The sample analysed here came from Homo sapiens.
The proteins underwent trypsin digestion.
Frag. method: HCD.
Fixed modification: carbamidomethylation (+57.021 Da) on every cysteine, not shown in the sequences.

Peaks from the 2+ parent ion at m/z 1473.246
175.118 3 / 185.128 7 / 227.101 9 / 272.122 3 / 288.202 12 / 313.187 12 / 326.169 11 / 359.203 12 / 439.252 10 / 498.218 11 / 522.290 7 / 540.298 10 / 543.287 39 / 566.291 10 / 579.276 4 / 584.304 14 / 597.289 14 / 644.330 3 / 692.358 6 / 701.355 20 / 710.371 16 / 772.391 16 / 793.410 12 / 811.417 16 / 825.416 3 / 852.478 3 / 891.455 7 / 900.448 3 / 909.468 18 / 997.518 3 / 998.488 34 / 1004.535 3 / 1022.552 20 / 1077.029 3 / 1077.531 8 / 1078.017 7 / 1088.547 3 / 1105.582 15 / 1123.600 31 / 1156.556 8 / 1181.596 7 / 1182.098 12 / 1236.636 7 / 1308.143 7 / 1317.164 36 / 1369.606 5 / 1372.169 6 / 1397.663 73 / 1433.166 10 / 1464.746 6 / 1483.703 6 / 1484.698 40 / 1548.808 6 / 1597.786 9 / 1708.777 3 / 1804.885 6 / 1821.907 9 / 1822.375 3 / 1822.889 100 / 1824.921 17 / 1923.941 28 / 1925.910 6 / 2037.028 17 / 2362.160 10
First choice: LAQPSSPEVLTPQLSPGSGTPQ(deam)AGTPSPSR
Confidence: 99%
Modified residues: deamidation on Q22 | Elemental formula: C126H205N35O46 | Calculated mass: 2944.4778 Da | Bond coverage: 17 of 29 | Protein match: Reticulon-2 (RTN2, O75298) | Location: 194-223 | Taxon: Homo sapiens | Observed mass: 2944.477 Da
Ions assigned:
  1822.889 y19
  1397.663 y15
  1484.698 y16
  543.287 y5
  1317.164 y27^2+
  998.488 y10
  1123.600 b11
  1923.941 y20
  1022.552 b10
  701.355 y7
  909.468 b9
  2037.028 y21
  772.391 y8
  1105.582 b11-H2O
  597.289 int. PSSPEV
  584.304 b6
  359.203 y3
  313.187 b3
  1182.098 y24^2+ iso1
  326.169 int. PEV
  498.218 int. PSSPE
  566.291 b6-H2O
  439.252 int. PEVL
  540.298 int. PEVLT
  2362.160 y24
  1597.786 y17
  227.101 int. PE
  1156.556 y12
  1308.143 y27-H2O^2+
  891.455 b9-H2O
  1181.596 y24^2+
  185.128 b2
  1804.885 y19-H2O
  1372.169 y28-H2O^2+
  1548.808 b15
  1464.746 parent-NH3^2+
  175.118 y1
  644.330 y6
  1004.535 b10-H2O
  272.122 int. PSS